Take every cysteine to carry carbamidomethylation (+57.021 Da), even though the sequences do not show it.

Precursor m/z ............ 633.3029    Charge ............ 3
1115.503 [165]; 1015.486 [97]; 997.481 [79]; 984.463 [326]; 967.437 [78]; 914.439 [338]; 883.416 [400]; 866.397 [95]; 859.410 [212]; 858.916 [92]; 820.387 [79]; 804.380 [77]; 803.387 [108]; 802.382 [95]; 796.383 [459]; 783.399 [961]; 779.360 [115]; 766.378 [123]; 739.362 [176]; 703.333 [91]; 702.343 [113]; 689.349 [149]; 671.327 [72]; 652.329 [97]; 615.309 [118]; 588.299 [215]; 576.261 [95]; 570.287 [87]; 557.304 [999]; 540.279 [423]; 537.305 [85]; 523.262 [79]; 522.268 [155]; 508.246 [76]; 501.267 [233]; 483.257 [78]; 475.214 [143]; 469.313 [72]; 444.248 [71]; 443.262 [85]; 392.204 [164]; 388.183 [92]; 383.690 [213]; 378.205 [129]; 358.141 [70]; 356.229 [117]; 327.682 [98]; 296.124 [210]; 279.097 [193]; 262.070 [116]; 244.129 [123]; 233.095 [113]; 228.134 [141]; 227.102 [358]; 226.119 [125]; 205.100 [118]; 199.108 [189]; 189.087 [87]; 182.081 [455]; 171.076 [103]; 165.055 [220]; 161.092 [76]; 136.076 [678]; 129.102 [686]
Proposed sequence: KNLSNPEMTSGSDKINY [firm]
Modifications: none; Elemental formula: C79H128N22O30S; Precursor mass error: -1.0 ppm; Intensity explained: 73%; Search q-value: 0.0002; Protein: NF-kappa-B-repressing factor (NKRF, O15226); Taxon: Homo sapiens; Residues the ladder does not order: K1-L3, K14-I15
Fragment assignments:
  136.076 imm(Y)
  161.092 internal TS-CO
  171.076 internal TS-H2O
  182.081 y1
  189.087 internal TS
  199.108 internal PE-CO
  205.100 internal MT-CO
  226.119 b2-NH3
  227.102 internal PE
  228.134 internal NL
  233.095 internal MT
  244.129 internal DK
  279.097 y2-NH3
  296.124 y2
  327.682 b6 2+
  356.229 b3
  358.141 internal PEM
  383.690 b7-NH3 2+
  388.183 internal GSDK
  392.204 b7 2+
  443.262 b4
  444.248 internal SDKI
  508.246 b9 2+
  537.305 y4
  540.279 b5-NH3
  557.304 b5
  652.329 y5
  739.362 y6
  766.378 b7-NH3
  779.360 y7-NH3
  783.399 b7
  796.383 y7
  858.916 b16 2+
  866.397 y8-NH3
  883.416 y8
  914.439 b8
  967.437 y9-NH3
  984.463 y9
  997.481 b9-H2O
  1015.486 b9
  1115.503 y10

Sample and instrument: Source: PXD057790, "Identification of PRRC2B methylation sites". Sample species: Homo sapiens. The study asks whether arginines in the RG-rich regions of the human RNA-binding protein PRRC2B are methylated. HA-tagged PRRC2B was immunoprecipitated from transfected HEK 293T cells, digested with chymotrypsin and analysed by LC-MS/MS to map methylated arginines. Conditions of this sample: strain: HEK 293T; extract: chymotrypsin digest. Digest: chymotrypsin. The spectra come from Q Exactive, and fragmentation was by HCD.